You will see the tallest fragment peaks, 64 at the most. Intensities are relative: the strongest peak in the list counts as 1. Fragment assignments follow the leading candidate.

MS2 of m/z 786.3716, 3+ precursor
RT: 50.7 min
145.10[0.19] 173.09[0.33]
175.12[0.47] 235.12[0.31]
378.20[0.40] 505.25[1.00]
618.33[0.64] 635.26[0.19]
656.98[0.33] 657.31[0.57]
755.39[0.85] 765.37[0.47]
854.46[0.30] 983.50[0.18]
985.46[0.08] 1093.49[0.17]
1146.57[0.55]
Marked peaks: a2+ = 145.10, b2+ = 173.09, y1+ = 175.12, PH internal = 235.12, y6++ = 378.20, y4+ = 505.25, y5+ = 618.33, y6+ = 755.39, y7+ = 854.46, y8+ = 983.50, y9+ = 1146.57
Peptide matches:
1. ATTDPHSGPM(ox)SIYEVHIGSWR, 0.90
Elemental formula: C103H153N29O33S
Monoisotopic mass: 2356.0906 Da
Share of listed intensity explained: 74%
Order not shown by the fragments: A1-T2, T3-I12, G18-W20

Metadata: Dental calculus demineralised and proteins extracted by SP3 modified for calculus, trypsin digestion; nanoLC on C18 HSS T3 column, Q Exactive or Q Exactive HF, data-dependent top-12 HCD. Conditions of this sample: organism: Homo sapiens; material: dental calculus (archaeological); extract: SP3 protein extraction, trypsin digest. Protein digestion was performed with trypsin.